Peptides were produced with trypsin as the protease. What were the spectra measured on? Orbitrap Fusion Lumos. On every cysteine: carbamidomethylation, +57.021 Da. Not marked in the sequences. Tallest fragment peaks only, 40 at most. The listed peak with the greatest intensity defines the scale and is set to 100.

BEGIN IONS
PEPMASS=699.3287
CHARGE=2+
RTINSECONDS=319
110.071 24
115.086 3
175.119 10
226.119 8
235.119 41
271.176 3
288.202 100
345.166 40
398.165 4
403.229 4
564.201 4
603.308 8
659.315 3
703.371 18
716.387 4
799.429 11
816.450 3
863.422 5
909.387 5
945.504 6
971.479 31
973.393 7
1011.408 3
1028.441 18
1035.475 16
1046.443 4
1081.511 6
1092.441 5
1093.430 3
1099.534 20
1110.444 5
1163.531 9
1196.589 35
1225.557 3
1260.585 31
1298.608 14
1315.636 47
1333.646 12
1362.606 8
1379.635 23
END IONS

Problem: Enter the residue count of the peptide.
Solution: The peptide is 12 residues long.

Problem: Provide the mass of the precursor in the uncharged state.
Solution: Take the m/z, subtract 1.00728, multiply what remains by 2, and you get 1396.643 Da.

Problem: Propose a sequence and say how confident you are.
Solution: HPQGDM(ox)IAEDIR
Assignment confidence: secure, 99%
Next best: none found

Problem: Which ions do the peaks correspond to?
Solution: 175.119 (y1), 288.202 (y2), 403.229 (y3), 603.308 (y5), 716.387 (y6), 863.422 (y7), 1035.475 (y9), 1163.531 (y10), 1260.585 (y11), 235.119 (b2), 1110.444 (b10), 271.176 (y2-NH3), 799.429 (y7-CH4SO), 971.479 (y9-CH4SO), 1099.534 (y10-CH4SO), 1196.589 (y11-CH4SO), 345.166 (b3-H2O), 1092.441 (b10-H2O), 1093.430 (b10-NH3), 226.119 (int. PQ), 398.165 (int. PQGD), 110.071 (H immonium)

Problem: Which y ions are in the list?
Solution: y1, y2, y3, y5, y6, y7, y9, y10 and y11.

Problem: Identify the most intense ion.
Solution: The ion at m/z 288.202 is y2, corresponding to the last 2 residues (IR), charge 1+.

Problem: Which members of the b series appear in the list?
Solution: b2 and b10.

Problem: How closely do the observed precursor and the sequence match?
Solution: Error +1.7 ppm vs. calculated m/z 699.3275.